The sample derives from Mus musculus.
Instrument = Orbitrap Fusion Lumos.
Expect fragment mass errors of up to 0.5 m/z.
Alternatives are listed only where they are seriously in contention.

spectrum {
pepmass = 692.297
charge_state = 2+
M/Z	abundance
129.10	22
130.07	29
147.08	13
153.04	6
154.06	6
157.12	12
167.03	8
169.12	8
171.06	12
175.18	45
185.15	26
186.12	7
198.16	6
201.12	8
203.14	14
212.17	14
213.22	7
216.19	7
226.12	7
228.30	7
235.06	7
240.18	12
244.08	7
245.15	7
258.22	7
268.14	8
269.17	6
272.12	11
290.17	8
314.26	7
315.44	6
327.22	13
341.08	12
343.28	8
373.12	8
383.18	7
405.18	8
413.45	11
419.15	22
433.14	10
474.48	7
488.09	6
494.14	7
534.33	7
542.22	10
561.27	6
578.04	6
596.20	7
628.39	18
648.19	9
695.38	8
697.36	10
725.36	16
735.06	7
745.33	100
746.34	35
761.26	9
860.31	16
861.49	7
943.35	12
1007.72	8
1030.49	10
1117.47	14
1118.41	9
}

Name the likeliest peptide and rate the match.
TTSSM[Oxidation]DPNDMLR - 99%

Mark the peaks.
y1 +R = 175.18, y3 +ML = 419.15, y4 +D = 534.33, y5 +N = 648.19, y6 +P = 745.33, y6^2 = 373.12, y7 +D = 860.31, b2 +TT = 203.14, b3 +S = 290.17, y1-H2O = 157.12, b2-H2O = 185.15, b3-H2O = 272.12, y6 M+1 = 746.34, y7 M+1 = 861.49

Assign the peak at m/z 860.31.
The ion observed at m/z 860.31 is y7. It represents the last 7 residues (DPNDMLR), charge 1+.

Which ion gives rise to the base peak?
The peak at m/z 745.33 comes from y6, that is, the last 6 residues (PNDMLR), charge 1+.

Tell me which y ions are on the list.
y1, y3, y4, y5, y6 and y7.